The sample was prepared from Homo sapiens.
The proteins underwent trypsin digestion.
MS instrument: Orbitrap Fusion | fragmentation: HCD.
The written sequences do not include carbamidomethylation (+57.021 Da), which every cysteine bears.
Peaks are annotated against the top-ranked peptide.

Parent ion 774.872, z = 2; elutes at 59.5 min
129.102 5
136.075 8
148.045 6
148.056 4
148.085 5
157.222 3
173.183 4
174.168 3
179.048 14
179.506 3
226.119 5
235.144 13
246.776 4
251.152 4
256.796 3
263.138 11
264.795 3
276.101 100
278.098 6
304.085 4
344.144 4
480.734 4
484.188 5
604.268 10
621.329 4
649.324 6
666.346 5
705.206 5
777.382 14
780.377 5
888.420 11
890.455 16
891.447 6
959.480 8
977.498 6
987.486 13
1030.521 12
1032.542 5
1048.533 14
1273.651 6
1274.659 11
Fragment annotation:
179.05 y1 +C
276.10 y2 +P
251.15 b2 +LH
649.32 b5 +NFH
777.38 b6 +Q
890.46 b7 +L
977.50 b8 +S
1048.53 b9 +A
1273.65 b11 +PQ
484.19 y4-NH3
959.48 b8-H2O
480.73 b8-NH3(2+)
1030.52 b9-H2O
621.33 a5
226.12 int PQ
Candidate sequences:
- LHNFHQLSAPQPC: 99%
Modifications: only the fixed ones; Elemental formula: C68H101N21O19S; Cleavages seen: 8 of 12; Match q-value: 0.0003; Protein match: Protein arginine N-methyltransferase 5 (PRMT5, O14744); Residues: 506-518; Organism: Homo sapiens; Termini: one end was not made by the enzyme; Residues whose order the peaks leave open: L1-H2, N3-H5, P10-Q11